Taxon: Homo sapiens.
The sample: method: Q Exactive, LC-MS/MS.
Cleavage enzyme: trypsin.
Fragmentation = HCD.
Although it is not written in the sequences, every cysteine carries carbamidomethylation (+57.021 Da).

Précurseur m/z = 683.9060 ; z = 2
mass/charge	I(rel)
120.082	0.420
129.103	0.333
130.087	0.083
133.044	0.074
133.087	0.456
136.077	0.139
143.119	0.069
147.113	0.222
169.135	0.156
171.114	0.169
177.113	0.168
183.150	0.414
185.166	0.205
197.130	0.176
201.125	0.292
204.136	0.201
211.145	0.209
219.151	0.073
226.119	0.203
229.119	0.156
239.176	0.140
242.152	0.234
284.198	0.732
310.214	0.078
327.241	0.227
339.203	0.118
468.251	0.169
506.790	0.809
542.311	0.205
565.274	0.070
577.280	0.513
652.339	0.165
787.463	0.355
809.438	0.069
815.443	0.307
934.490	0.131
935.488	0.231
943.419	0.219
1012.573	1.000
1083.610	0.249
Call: LGIAPQIQ[Deamidated]DLLGK (prob. 0.95)
Modifications: deamidation on Q8
Theoretical neutral mass: 1365.7868 Da
Precursor error: +7.8 ppm
Protein match: Ras GTPase-activating-like protein IQGAP2 (IQGAP2, Q13576)
Residues: 159-171
Residues whose order the peaks leave open: L1-G2, P5-Q6, I7-L11
Fragment ions: y1-H2O at 129.103, y1-NH3 at 130.087, a2 at 143.119, y1 at 147.113, b2 at 171.114, y2 at 204.136, int GIA at 242.152, b3 at 284.198, int PQI at 339.203, int PQIQ[Deamidated] at 468.251, y9 2+ at 506.790, y10 2+ at 542.311, y7 at 787.463, y9 at 1012.573, y10 at 1083.610